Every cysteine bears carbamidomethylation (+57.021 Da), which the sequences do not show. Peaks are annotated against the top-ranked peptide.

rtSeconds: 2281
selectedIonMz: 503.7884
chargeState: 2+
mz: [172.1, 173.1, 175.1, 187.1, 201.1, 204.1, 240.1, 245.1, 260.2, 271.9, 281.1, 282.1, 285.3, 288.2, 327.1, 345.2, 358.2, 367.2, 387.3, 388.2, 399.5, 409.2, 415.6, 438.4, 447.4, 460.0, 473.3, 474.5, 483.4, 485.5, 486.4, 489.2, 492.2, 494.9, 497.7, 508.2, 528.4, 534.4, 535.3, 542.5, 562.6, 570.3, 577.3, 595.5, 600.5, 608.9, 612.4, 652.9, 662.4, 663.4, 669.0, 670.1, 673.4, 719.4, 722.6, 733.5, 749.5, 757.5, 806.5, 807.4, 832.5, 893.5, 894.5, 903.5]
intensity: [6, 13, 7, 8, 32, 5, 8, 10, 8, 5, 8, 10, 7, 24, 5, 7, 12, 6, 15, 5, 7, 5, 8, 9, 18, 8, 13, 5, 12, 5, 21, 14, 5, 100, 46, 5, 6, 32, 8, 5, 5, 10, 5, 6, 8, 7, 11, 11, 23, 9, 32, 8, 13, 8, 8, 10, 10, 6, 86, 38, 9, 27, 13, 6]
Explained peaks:
173.1 → a2
175.1 → y1
201.1 → b2
240.1 → b3-H2O
288.2 → y2
327.1 → b4-H2O
345.2 → b4
387.3 → y3
388.2 → y3 13C
447.4 → y8++
473.3 → b5
474.5 → b5 13C
494.9 → precursor-H2O++
534.4 → y4
535.3 → y4 13C
662.4 → y5
663.4 → y5 13C
719.4 → b7
749.5 → y6
806.5 → y7
807.4 → y7 13C
832.5 → b8
893.5 → y8
894.5 → y8 13C
Possible identities:
* LSGSQFVLR, confident, 99%
Chemical formula: C45H75N13O13 | Matched intensity: 57% | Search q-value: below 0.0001 | Neutral mass: 1005.562 Da | Stretches of unproven order: none

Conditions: Sample source (organism): Cutibacterium granulosum DSM 20700. Proteolysis was carried out with trypsin. Fragmentation: CID; instrument: Orbitrap Fusion Lumos. Fragments were measured at unit resolution, so match them within 0.5 m/z.